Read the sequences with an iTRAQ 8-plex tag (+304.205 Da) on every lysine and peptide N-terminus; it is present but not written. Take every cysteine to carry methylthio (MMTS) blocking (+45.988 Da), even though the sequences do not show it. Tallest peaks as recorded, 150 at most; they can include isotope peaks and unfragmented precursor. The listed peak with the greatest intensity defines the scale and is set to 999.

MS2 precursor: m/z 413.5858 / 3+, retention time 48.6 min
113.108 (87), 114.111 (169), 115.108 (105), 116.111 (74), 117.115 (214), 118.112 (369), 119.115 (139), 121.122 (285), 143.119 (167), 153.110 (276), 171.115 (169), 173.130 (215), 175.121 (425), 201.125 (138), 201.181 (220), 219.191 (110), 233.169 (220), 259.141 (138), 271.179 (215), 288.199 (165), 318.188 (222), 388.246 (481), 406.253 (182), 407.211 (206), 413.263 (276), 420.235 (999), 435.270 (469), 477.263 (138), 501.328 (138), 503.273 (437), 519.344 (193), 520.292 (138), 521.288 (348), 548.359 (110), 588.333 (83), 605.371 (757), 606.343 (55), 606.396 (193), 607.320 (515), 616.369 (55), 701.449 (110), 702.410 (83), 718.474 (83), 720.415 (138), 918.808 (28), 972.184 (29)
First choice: DTLGLFLR
Match probability: 99%
Competing matches: nothing close
Theoretical neutral mass: 1237.7337 Da | Backbone bonds with an ion: 7 of 7 | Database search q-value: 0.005 | Observed mass: 1237.736 Da | Residues the ladder does not order: none
Matched peaks: 113.108 -> reporter | 114.111 -> reporter | 115.108 -> reporter | 116.111 -> reporter | 117.115 -> reporter | 118.112 -> reporter | 119.115 -> reporter | 121.122 -> reporter | 175.121 -> y1 | 271.179 -> y2-NH3 | 288.199 -> y2 | 420.235 -> b1 | 435.270 -> y3 | 503.273 -> b2-H2O | 521.288 -> b2 | 548.359 -> y4 | 605.371 -> y5 | 616.369 -> b3-H2O | 718.474 -> y6

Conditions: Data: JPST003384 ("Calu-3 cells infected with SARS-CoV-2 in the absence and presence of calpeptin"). The sample was taken from Homo sapiens. The sample: strain: Calu-3; material: cells. The proteins were cleaved with trypsin. The instrument used was TripleTOF 5600.